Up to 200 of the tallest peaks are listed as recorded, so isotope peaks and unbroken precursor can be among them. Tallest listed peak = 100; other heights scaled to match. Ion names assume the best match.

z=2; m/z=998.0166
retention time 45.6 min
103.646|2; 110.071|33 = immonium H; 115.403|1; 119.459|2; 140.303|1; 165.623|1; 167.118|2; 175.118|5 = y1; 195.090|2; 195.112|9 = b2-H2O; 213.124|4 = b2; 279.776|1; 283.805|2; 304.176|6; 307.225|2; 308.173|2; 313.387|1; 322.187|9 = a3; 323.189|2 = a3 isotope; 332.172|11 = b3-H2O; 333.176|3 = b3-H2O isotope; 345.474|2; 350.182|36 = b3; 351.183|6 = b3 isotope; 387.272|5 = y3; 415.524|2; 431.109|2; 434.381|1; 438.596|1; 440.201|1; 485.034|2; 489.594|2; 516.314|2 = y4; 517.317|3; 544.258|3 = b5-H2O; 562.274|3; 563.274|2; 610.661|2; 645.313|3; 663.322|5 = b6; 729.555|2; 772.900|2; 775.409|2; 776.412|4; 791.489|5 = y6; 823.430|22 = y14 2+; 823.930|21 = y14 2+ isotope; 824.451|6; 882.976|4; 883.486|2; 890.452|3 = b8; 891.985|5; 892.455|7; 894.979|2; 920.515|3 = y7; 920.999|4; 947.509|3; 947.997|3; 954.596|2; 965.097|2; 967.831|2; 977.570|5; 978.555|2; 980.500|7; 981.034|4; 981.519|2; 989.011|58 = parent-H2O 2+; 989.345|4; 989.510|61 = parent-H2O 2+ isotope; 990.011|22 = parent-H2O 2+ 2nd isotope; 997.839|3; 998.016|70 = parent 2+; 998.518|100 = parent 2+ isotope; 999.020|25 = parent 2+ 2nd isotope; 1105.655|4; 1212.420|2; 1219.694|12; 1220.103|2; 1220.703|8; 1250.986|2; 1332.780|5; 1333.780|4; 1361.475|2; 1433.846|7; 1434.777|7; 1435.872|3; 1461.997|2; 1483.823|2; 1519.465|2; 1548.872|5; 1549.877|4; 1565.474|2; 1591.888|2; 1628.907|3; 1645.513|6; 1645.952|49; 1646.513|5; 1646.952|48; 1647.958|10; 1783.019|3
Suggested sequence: (+42.01)-LGHPDTLNQGEFKELVR
Est. probability: 0.99
Explained intensity: 61% | Neutral mass: 1994.019 Da | Order taken from the database: L1-G2, P4-T6, L7-N8, Q9-G10, F12-K13, L15-V16

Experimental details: Sample from Homo sapiens. Digestion enzyme: trypsin. The spectra were recorded with HCD fragmentation.